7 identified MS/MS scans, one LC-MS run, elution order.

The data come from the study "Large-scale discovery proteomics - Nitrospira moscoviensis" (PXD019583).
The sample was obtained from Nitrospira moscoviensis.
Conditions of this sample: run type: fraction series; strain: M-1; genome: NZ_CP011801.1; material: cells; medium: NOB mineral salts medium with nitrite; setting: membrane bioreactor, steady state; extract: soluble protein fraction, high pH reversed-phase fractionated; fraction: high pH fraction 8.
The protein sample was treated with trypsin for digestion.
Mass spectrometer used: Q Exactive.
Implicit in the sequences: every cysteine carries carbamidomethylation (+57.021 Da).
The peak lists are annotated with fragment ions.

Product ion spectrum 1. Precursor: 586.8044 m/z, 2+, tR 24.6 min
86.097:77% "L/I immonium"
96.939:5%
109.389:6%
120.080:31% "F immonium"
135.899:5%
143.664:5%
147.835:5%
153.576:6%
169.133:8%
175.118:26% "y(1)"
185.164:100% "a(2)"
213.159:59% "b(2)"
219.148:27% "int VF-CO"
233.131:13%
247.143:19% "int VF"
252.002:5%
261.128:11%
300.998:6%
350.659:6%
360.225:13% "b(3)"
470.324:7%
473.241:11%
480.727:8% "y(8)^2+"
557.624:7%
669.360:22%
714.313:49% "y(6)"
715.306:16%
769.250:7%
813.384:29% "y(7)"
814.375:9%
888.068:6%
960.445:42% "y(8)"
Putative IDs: {"IVFVEGHSER": "90%"}
Mass error: -3.7 ppm; Bond coverage: 4 of 9; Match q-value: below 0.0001; Protein's organism: Nitrospira moscoviensis

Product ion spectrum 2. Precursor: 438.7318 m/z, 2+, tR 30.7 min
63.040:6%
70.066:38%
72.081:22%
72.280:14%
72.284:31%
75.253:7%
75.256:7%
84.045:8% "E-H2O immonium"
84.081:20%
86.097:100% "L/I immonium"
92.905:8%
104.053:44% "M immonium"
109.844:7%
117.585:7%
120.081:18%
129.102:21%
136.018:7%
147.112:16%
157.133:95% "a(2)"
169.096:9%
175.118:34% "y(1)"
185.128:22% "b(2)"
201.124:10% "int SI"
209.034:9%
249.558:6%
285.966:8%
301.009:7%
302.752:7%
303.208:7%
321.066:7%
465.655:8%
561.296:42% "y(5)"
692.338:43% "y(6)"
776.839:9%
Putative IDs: {"ALMGSIER": "90%"}
Mass error: -5.1 ppm; Bond coverage: 3 of 7; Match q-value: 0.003; Protein's organism: Nitrospira moscoviensis

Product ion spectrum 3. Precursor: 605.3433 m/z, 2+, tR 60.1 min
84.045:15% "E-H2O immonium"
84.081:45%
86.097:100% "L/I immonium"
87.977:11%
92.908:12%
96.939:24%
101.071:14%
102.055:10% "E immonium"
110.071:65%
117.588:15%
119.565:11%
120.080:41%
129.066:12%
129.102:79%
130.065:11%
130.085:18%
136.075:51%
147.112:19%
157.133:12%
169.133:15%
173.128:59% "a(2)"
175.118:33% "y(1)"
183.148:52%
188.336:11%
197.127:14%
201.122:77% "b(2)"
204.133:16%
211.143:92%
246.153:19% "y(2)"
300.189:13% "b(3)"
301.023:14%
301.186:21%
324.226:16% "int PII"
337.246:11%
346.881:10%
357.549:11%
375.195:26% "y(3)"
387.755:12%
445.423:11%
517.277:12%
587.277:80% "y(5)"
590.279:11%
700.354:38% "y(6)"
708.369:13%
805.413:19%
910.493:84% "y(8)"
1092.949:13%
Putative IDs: {"SIVPIIPDEAR": "99%"}
Mass error: -3.7 ppm; Bond coverage: 7 of 10; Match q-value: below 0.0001; Protein's organism: Nitrospira moscoviensis

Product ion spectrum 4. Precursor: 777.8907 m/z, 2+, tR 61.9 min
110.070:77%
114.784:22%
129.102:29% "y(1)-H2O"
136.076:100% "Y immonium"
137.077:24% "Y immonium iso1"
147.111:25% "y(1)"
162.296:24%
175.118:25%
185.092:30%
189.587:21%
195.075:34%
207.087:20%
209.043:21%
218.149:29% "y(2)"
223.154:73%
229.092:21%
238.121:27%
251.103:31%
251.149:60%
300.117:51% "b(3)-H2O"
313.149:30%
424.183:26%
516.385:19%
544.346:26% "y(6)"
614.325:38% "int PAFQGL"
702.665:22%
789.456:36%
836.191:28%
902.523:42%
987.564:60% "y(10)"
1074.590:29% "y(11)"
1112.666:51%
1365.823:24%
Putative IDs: {"ETSYSPAFQGLVGAK": "90%"}
Mass error: -3.7 ppm; Bond coverage: 5 of 14; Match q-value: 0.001; Protein's organism: Nitrospira moscoviensis

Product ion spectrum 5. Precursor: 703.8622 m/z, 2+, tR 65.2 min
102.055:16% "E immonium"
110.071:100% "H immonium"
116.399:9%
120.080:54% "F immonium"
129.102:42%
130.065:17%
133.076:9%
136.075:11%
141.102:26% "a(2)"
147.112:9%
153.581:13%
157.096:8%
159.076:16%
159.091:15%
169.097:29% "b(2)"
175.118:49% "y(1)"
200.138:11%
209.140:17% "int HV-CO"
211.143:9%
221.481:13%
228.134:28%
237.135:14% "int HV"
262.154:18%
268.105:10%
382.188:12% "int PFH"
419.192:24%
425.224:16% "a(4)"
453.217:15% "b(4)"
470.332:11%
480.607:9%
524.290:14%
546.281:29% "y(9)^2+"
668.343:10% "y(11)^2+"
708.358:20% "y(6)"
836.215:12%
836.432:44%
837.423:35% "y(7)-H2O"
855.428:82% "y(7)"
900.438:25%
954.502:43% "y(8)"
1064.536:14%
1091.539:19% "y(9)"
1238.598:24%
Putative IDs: {"APFHVFFAVSER": "99%"}
Mass error: -3.1 ppm; Bond coverage: 7 of 11; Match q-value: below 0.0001; Protein's organism: Nitrospira moscoviensis

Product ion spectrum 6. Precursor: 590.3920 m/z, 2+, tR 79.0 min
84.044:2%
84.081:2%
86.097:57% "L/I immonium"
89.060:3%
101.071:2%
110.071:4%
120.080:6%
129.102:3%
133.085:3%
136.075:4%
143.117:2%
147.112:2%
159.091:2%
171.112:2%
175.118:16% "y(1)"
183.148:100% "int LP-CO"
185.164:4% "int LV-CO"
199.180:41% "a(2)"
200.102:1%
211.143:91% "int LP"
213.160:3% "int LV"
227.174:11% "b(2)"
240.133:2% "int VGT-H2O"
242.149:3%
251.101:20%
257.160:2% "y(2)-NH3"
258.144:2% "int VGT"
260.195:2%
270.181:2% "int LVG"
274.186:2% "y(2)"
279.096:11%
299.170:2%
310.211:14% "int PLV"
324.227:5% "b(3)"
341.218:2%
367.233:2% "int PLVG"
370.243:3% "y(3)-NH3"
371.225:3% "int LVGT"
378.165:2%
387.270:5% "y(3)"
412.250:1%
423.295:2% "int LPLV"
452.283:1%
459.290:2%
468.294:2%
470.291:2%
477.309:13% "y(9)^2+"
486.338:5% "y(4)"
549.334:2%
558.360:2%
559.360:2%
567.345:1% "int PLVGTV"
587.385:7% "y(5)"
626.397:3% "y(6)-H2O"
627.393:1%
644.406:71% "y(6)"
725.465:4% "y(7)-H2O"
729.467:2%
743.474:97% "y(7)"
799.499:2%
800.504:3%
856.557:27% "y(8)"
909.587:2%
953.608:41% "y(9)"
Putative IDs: {"LLPLVGTVLVR": "99%"}
Mass error: -4.8 ppm; Bond coverage: 9 of 10; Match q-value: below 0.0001; Protein's organism: Nitrospira moscoviensis

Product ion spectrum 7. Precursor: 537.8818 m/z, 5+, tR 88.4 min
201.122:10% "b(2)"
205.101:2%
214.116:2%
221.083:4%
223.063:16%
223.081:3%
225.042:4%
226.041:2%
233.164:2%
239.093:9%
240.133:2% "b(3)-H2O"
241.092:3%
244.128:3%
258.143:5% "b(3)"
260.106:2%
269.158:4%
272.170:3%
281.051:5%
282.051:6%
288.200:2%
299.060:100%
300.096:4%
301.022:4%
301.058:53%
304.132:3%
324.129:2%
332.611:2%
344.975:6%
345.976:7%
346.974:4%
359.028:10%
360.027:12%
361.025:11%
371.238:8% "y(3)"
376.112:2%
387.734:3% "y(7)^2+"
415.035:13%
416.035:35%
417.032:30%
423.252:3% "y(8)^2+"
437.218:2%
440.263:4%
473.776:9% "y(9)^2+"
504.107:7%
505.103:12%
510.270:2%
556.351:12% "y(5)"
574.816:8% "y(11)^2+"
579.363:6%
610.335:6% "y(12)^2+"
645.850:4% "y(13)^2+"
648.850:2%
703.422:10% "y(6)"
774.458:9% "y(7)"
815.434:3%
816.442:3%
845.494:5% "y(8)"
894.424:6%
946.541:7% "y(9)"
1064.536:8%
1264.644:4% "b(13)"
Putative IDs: {"TVGIVGEHLTGAEMAAAMTAAFGKPVR": "90%"}
Mass error: -1.9 ppm; Bond coverage: 12 of 26; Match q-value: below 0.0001; Protein's organism: Nitrospira moscoviensis